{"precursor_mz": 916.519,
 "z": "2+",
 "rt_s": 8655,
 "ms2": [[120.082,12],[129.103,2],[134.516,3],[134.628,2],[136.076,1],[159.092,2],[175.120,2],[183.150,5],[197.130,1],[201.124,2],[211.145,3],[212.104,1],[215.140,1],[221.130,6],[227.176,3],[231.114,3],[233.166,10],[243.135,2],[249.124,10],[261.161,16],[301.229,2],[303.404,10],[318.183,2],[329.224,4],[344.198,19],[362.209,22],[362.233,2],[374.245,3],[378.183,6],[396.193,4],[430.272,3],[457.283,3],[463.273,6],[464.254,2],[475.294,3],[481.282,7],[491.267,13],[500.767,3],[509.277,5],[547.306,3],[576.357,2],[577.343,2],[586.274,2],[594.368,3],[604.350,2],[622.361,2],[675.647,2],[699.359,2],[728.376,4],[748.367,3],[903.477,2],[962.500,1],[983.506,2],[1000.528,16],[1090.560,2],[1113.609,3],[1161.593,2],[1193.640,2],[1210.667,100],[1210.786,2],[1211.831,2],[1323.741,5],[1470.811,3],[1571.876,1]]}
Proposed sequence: LFTFIPLPQVEQLMR
Match probability: 99%
Calculated monoisotopic mass: 1831.0066 Da; Matched intensity: 77%; Precursor neutral mass: 1831.023 Da; Order not fixed by the main ion series: L1-F2, Q9-E11, Q12-M14
Peak annotations:
y1 +R: 175.120
y4 +QLM: 547.306
y7 +QVE: 903.477
y8 +P: 1000.528
y8^2+: 500.767
y9 +L: 1113.609
y10 +P: 1210.667
y11 +I: 1323.741
y12 +F: 1470.811
y13 +T: 1571.876
b2 +LF: 261.161
b3 +T: 362.209
b4 +F: 509.277
b5 +I: 622.361
y8-17: 983.506
y10-17: 1193.640
b3-18: 344.198
b4-18: 491.267
b5-18: 604.350
a2: 233.166
a4: 481.282
a5: 594.368
int(IP-28): 183.150
int(IP): 211.145
int(FT-28): 221.130
int(FT-18): 231.114
int(FT): 249.124
int(FTF-18): 378.183
int(FTF): 396.193
imm F: 120.082
Looks chimeric with: LEDIDLIEINEAFAAQTLAC(cam)ADALK (3+, m/z 916.47): b2 243.135, b5 586.274, b6 699.359, y7 748.367, y9 962.500, y10 1090.560, y11 1161.593

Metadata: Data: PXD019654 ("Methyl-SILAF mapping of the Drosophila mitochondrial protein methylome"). In terms of species, the sample is from Drosophila melanogaster. The sample was digested using trypsin. Fragmentation was done with HCD.